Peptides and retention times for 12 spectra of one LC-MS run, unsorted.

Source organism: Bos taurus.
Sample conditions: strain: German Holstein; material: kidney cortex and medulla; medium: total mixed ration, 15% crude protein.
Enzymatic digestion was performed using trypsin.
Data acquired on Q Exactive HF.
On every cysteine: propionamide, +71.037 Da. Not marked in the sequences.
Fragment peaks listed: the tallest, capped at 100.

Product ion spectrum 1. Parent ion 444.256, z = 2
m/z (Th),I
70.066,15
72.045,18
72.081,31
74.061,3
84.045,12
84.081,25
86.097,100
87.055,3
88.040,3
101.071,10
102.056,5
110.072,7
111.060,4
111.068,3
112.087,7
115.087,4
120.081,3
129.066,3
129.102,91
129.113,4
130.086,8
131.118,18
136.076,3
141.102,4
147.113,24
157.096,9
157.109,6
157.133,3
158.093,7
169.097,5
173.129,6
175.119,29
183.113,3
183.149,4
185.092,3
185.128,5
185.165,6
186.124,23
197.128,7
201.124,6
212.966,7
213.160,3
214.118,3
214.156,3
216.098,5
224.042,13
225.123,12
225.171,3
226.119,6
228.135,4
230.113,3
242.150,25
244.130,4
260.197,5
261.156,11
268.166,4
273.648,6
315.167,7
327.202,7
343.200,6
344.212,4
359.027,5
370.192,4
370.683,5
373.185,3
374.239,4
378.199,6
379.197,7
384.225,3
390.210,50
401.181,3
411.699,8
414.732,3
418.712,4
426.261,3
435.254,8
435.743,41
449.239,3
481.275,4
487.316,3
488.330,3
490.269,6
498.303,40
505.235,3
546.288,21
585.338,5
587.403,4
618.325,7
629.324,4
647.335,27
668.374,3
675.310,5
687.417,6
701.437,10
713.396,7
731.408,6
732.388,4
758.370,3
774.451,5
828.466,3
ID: RILDSQR [confident, 99%]
Assigned peaks: 84.05 (imm Q-NH3), 86.10 (imm L/I), 88.04 (imm D), 101.07 (imm Q), 112.09 (imm R-NH3), 129.11 (a1), 157.11 (y1-H2O), 158.09 (y1-NH3), 175.12 (y1), 373.19 (y3-NH3), 390.21 (y3), 435.25 (parent-H2O^2+), 435.74 (parent-NH3^2+), 481.28 (b4-NH3), 498.30 (b4), 505.24 (y4), 585.34 (b5), 618.33 (y5), 713.40 (b6), 731.41 (y6)
Further peaks fit a co-eluting peptide: LQTPASGSK/2 at m/z 444.74, with 147.11 (y1), 242.15 (b2), 343.20 (b3), 378.20 (y4), 449.24 (y5), 546.29 (y6), 647.34 (y7)
Recorded at 11.5 min

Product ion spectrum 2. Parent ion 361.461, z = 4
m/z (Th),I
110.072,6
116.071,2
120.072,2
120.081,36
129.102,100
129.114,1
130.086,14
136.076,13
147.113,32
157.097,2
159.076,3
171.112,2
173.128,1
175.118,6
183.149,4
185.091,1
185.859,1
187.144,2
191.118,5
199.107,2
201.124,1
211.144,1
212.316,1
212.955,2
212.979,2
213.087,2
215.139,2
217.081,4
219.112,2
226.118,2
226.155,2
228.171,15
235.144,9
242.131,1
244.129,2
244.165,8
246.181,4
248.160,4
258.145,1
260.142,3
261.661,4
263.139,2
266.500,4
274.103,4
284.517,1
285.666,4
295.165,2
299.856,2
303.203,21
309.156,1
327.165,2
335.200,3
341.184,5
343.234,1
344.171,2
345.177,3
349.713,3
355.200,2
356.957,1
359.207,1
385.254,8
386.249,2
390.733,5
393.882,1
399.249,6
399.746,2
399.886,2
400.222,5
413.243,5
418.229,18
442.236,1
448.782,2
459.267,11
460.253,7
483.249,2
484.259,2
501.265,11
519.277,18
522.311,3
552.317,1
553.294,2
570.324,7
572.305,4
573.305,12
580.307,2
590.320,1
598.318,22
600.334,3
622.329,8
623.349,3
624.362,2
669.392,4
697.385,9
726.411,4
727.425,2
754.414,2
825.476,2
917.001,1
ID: VKPDKTGVVTDGVK [confident, 99%]
Assigned peaks: 129.10 (y1-H2O), 130.09 (y1-NH3), 147.11 (y1), 211.14 (b2-NH3), 228.17 (b2), 246.18 (y2), 258.15 (internal-TGV), 260.14 (y5^2+), 274.10 (internal-TDG), 303.20 (y3), 327.17 (internal-DKT-H2O), 335.20 (b6^2+), 341.18 (internal-KPD), 345.18 (internal-DKT), 355.20 (b7-NH3^2+), 356.96 (parent-H2O^4+), 359.21 (y7^2+), 399.89 (b12^3+), 400.22 (y4-H2O), 413.24 (b8^2+), 418.23 (y4), 501.27 (y5-H2O), 519.28 (y5), 590.32 (b12-H2O^2+), 598.32 (internal-PDKTGV), 600.33 (y6-H2O), 669.39 (b6), 726.41 (b7), 825.48 (b8)
Recorded at 16.5 min

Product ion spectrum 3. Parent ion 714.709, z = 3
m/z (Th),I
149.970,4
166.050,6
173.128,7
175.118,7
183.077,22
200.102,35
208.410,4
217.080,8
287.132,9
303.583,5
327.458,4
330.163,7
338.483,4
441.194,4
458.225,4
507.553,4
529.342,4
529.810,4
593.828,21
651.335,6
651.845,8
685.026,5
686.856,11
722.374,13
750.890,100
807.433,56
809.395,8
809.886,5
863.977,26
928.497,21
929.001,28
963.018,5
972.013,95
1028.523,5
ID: AQSELLGAADEATRAEIQIR [confident, 99%]
Assigned peaks: 175.12 (y1), 183.08 (b2-NH3), 200.10 (b2), 217.08 (internal-SE), 287.13 (b3), 330.16 (internal-SEL), 458.23 (internal-QSEL), 529.34 (y4), 593.83 (y10^2+), 651.34 (y11^2+), 686.86 (y12^2+), 722.37 (y13^2+), 750.89 (y14^2+), 807.43 (y15^2+), 863.98 (y16^2+), 928.50 (y17^2+), 929.00 (y17^2+ isotope), 963.02 (y18-H2O^2+), 972.01 (y18^2+)
Recorded at 60.1 min

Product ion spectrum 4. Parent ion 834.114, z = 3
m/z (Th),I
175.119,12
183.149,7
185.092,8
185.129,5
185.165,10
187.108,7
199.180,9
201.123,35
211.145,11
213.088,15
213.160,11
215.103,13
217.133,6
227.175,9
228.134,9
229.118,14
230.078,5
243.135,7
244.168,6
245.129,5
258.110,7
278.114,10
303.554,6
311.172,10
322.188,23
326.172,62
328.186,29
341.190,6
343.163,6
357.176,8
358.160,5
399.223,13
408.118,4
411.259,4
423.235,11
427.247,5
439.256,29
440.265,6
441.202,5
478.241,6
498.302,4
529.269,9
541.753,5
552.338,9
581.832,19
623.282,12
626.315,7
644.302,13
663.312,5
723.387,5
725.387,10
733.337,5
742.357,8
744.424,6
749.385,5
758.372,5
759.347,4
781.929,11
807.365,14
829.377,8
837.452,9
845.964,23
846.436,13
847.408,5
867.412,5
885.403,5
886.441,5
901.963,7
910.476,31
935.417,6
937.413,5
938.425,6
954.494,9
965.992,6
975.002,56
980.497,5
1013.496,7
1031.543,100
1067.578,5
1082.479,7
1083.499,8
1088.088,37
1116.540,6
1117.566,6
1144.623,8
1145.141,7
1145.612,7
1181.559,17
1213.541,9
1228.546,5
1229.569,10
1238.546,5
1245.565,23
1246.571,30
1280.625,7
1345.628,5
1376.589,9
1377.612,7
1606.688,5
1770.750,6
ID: DPLLLEEQLTADEILIRDTFR [confident, 99%]
Assigned peaks: 175.12 (y1), 183.15 (internal-PL-CO), 185.09 (a2), 199.18 (internal-LL-CO), 211.15 (internal-PL), 213.09 (b2), 227.18 (internal-LL), 243.14 (internal-LE), 258.11 (internal-EQ), 322.19 (y2), 326.17 (b3), 358.16 (internal-DEI), 411.26 (a4), 423.24 (y3), 439.26 (b4), 498.30 (internal-LIRD), 552.34 (b5), 581.83 (y9^2+), 725.39 (y12^2+), 781.93 (y13^2+), 837.45 (y14-NH3^2+), 845.96 (y14^2+), 901.96 (y15-NH3^2+), 910.48 (y15^2+), 965.99 (y16-H2O^2+), 975.00 (y16^2+), 1031.54 (y17^2+), 1088.09 (y18^2+), 1144.62 (y19^2+)
Recorded at 82.9 min

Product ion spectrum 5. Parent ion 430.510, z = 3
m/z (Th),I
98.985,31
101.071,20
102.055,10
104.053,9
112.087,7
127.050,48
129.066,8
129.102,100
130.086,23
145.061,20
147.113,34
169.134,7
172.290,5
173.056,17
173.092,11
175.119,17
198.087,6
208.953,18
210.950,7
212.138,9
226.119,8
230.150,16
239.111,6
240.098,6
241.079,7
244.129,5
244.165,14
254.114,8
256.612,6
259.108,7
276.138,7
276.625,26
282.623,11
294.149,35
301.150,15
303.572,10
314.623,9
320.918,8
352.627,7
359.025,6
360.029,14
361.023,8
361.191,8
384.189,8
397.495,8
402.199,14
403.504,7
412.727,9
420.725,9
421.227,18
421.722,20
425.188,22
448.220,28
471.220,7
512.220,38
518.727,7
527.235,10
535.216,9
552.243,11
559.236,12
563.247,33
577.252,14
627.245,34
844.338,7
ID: GDKM(ox)SQDSMM(ox)K [probable, 95%]
Assigned peaks: 101.07 (imm Q), 104.05 (imm M), 129.10 (y1-H2O), 130.09 (y1-NH3), 145.06 (a2), 147.11 (y1), 173.06 (b2), 230.15 (y2-CH4SO), 256.61 (y4^2+), 259.11 (b5-H2O^2+), 276.14 (y2-H2O), 294.15 (y2), 301.15 (b3), 361.19 (y3-CH4SO), 384.19 (b4-CH4SO), 425.19 (y3), 448.22 (y4-CH4SO), 471.22 (b5-CH4SO), 512.22 (y4), 527.24 (y9-CH4SO^2+), 535.22 (b5), 559.24 (y9^2+), 563.25 (y5-CH4SO), 627.25 (y5)
Recorded at 8.0 min

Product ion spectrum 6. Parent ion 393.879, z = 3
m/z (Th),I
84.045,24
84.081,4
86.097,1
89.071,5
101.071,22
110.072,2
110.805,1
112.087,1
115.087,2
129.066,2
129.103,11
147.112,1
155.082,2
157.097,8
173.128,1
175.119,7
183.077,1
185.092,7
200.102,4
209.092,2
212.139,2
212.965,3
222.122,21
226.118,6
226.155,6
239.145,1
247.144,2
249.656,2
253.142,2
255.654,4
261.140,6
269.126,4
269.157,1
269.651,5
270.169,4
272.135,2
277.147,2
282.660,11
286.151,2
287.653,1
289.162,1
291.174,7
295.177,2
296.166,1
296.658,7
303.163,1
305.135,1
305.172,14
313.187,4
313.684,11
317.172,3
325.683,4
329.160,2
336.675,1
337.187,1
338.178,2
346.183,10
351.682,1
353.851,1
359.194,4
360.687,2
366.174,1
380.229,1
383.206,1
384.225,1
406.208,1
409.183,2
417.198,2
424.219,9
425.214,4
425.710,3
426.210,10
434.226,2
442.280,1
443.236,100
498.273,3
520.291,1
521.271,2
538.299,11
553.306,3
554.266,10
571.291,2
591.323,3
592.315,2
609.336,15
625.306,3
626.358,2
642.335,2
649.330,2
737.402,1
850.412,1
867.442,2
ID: SPKPQAQPGNR [confident, 99%]
Assigned peaks: 84.05 (imm Q-NH3), 84.08 (imm K-NH3), 101.07 (imm Q), 112.09 (imm R-NH3), 155.08 (internal-PG), 157.10 (b3^2+), 175.12 (y1), 185.09 (b2), 200.10 (internal-QA), 222.12 (y4^2+), 226.12 (internal-PQ), 226.16 (internal-PK), 261.14 (b5-NH3^2+), 269.13 (internal-PGN), 269.65 (b5^2+), 272.14 (y2-NH3), 286.15 (y5^2+), 289.16 (y2), 295.18 (b3-H2O), 296.66 (b6-NH3^2+), 305.17 (b6^2+), 313.19 (b3), 329.16 (y3-NH3), 346.18 (y3), 360.69 (b7-NH3^2+), 425.21 (internal-PQAQ), 425.71 (y8-NH3^2+), 426.21 (y4-NH3), 434.23 (y8^2+), 443.24 (y4), 498.27 (y9^2+), 520.29 (b5-H2O), 521.27 (b5-NH3), 538.30 (b5), 554.27 (y5-NH3), 571.29 (y5), 591.32 (b6-H2O), 592.32 (b6-NH3), 609.34 (b6), 625.31 (y6-NH3), 642.34 (y6), 737.40 (b7), 850.41 (y8-NH3), 867.44 (y8)
Recorded at 8.0 min

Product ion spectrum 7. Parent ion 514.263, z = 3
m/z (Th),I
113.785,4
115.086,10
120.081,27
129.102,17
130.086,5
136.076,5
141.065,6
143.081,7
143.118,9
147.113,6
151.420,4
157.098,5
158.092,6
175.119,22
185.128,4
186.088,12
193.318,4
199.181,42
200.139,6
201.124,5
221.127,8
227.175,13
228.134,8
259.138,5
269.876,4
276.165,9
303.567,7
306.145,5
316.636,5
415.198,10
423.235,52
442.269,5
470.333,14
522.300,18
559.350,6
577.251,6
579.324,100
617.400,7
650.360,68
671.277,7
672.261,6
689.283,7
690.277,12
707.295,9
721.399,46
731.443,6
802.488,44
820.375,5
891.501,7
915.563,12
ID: ANDTTFGLAAGVFTR [confident, 99%]
Assigned peaks: 115.09 (internal-AA-CO), 120.08 (imm F), 129.10 (internal-GV-CO), 143.08 (internal-AA), 157.10 (internal-GV), 158.09 (a2), 175.12 (y1), 185.13 (internal-LA), 186.09 (b2), 228.13 (internal-AGV), 259.14 (y2-NH3), 276.17 (y2), 306.15 (internal-TFG), 423.24 (y3), 522.30 (y4), 579.32 (y5), 650.36 (y6), 689.28 (b7-H2O), 690.28 (b7-NH3), 707.30 (b7), 721.40 (y7), 820.38 (b8), 891.50 (y9)
Recorded at 66.4 min

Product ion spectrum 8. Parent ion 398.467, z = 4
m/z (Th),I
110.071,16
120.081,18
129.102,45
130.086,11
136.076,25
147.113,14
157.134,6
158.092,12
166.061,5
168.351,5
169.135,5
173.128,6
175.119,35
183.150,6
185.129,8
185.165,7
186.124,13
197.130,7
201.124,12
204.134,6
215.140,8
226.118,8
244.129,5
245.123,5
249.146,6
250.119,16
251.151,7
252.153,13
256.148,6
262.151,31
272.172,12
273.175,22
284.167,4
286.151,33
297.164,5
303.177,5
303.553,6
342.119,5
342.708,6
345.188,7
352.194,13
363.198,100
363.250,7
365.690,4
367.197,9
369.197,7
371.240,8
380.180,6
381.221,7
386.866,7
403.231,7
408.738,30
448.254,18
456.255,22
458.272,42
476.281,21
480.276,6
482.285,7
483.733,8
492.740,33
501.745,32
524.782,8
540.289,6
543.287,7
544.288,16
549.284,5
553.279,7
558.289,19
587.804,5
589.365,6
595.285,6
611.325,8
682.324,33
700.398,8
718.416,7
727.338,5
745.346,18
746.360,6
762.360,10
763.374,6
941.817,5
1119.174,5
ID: REIGSSDKEILTSR [confident, 99%]
Assigned peaks: 158.09 (y1-NH3), 175.12 (y1), 197.13 (internal-LT-H2O), 215.14 (internal-LT), 244.13 (internal-DK), 245.12 (y2-NH3), 262.15 (y2), 286.15 (b2), 345.19 (y3-H2O), 363.20 (y3), 371.24 (a3), 381.22 (b3-H2O), 456.26 (b4), 458.27 (y4-H2O), 476.28 (y4), 492.74 (b9-H2O^2+), 501.75 (b9^2+), 524.78 (y9^2+), 543.29 (b5), 549.28 (b10-H2O^2+), 558.29 (b10^2+), 587.80 (y11-H2O^2+), 589.37 (y5), 700.40 (y6-H2O), 718.42 (y6), 727.34 (b7-H2O), 745.35 (b7)
Recorded at 22.5 min

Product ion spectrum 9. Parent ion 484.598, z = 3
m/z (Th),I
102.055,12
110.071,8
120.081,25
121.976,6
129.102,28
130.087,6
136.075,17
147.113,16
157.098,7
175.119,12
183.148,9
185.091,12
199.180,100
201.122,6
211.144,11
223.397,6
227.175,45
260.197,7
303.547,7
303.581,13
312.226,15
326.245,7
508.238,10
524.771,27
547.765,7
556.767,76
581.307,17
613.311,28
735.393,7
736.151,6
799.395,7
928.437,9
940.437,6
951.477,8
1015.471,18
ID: LILPSEEFTM(ox)KK [confident, 99%]
Assigned peaks: 102.06 (imm E), 120.08 (imm F), 129.10 (y1-H2O), 130.09 (y1-NH3), 147.11 (y1), 157.10 (internal-PS-CO), 183.15 (internal-LP-CO), 185.09 (internal-PS), 199.18 (a2), 211.14 (internal-LP), 227.18 (b2), 508.24 (y8^2+), 524.77 (y9-CH4SO^2+), 547.77 (y9-H2O^2+), 556.77 (y9^2+), 581.31 (y10-CH4SO^2+), 613.31 (y10^2+), 799.40 (y6), 928.44 (y7), 951.48 (y8-CH4SO), 1015.47 (y8)
Recorded at 46.1 min

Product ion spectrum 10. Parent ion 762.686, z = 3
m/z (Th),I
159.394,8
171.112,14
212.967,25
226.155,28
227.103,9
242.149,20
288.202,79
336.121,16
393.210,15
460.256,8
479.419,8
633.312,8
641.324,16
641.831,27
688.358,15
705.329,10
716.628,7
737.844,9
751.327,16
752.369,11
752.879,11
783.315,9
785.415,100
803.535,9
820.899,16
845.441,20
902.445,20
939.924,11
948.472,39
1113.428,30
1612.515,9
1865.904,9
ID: GDYFYHSENPKYPEVGDLR [confident, 99%]
Assigned peaks: 226.16 (internal-PK), 227.10 (internal-PE), 288.20 (y2), 336.12 (b3), 393.21 (y7^2+), 460.26 (y4), 688.36 (y6), 751.33 (b12^2+), 752.37 (y13^2+), 783.32 (b6), 785.42 (y7), 820.90 (y14^2+), 902.45 (y15^2+), 948.47 (y8), 1113.43 (b9)
Recorded at 46.8 min

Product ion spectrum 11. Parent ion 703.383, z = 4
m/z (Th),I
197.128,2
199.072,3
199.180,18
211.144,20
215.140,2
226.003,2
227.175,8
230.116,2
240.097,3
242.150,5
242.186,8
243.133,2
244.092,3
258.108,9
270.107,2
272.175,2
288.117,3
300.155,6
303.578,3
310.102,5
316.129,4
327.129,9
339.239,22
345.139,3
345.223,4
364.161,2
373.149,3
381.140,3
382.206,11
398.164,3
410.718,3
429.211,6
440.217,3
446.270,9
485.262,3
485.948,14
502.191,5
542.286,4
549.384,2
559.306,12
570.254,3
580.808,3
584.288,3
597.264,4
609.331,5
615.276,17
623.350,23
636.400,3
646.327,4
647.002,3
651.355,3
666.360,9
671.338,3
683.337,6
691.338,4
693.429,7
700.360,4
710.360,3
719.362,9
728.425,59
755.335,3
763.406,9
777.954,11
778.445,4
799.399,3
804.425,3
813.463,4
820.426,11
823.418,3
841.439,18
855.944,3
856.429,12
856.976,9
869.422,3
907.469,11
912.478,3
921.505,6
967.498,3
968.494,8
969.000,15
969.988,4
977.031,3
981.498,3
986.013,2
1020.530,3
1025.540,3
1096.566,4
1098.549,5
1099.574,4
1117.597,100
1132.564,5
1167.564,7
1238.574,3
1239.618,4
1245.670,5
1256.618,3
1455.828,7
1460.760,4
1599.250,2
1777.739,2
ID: IGEWELIQESAVPLKPLSGPGYTGIR [confident, 99%]
Assigned peaks: 197.13 (internal-VP), 199.18 (internal-LI-CO), 211.14 (internal-PL), 215.14 (internal-EL-CO), 227.18 (internal-LI), 240.10 (internal-QE-H2O), 242.15 (internal-IQ), 242.19 (internal-LK), 243.13 (internal-EL), 258.11 (internal-QE), 270.11 (internal-ESA-H2O), 288.12 (internal-ESA), 300.16 (b3), 316.13 (internal-EW), 327.13 (internal-QES-H2O), 339.24 (internal-PLK), 345.14 (internal-QES), 345.22 (y3), 373.15 (internal-GEW), 382.21 (y7^2+), 410.72 (y8^2+), 429.21 (internal-WEL), 446.27 (y4), 485.95 (y14^3+), 502.19 (internal-GEWE), 559.31 (y11^2+), 597.26 (b5-H2O), 609.33 (y5), 615.28 (b5), 623.35 (y12^2+), 666.36 (y6), 710.36 (b6-H2O), 728.43 (y14^2+), 763.41 (y7), 777.95 (y15^2+), 813.46 (y16^2+), 820.43 (y8), 841.44 (b7), 856.98 (y17^2+), 907.47 (y9), 921.51 (y18^2+), 977.03 (y19-NH3^2+), 1020.53 (y10), 1098.55 (b9), 1099.57 (y11-H2O), 1117.60 (y11), 1167.56 (b10-H2O), 1245.67 (y12), 1256.62 (b11), 1455.83 (y14)
Recorded at 77.2 min

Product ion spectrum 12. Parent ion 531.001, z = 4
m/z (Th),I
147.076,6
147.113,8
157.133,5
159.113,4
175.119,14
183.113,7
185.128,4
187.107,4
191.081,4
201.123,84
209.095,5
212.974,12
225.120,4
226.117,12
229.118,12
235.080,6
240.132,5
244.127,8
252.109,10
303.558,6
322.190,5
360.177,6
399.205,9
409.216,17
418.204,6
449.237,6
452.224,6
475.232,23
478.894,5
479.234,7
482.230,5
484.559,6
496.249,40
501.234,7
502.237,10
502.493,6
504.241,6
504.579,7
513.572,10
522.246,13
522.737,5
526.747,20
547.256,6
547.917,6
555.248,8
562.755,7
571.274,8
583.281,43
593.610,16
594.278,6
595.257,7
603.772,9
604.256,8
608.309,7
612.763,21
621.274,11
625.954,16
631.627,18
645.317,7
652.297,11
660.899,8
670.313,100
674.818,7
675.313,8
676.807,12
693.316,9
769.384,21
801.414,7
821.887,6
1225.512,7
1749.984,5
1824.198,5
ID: DLNHKENEEDKVSSSSFR [confident, 99%]
Assigned peaks: 159.11 (internal-VS-CO), 175.12 (y1), 187.11 (internal-VS), 201.12 (a2), 229.12 (b2), 244.13 (internal-DK), 252.11 (internal-NH), 322.19 (y2), 360.18 (b6-H2O^2+), 409.22 (y3), 449.24 (y8^2+), 479.23 (y4-NH3), 484.56 (b12^3+), 496.25 (y4), 513.57 (b13^3+), 526.75 (parent-NH3^4+), 555.25 (b9^2+), 562.76 (y10-NH3^2+), 571.27 (y10^2+), 583.28 (y5), 593.61 (y15^3+), 604.26 (b10-NH3^2+), 608.31 (b5), 612.76 (b10^2+), 631.63 (y16^3+), 652.30 (y6-H2O), 670.31 (y6), 676.81 (b11^2+), 769.38 (y7)
Recorded at 20.0 min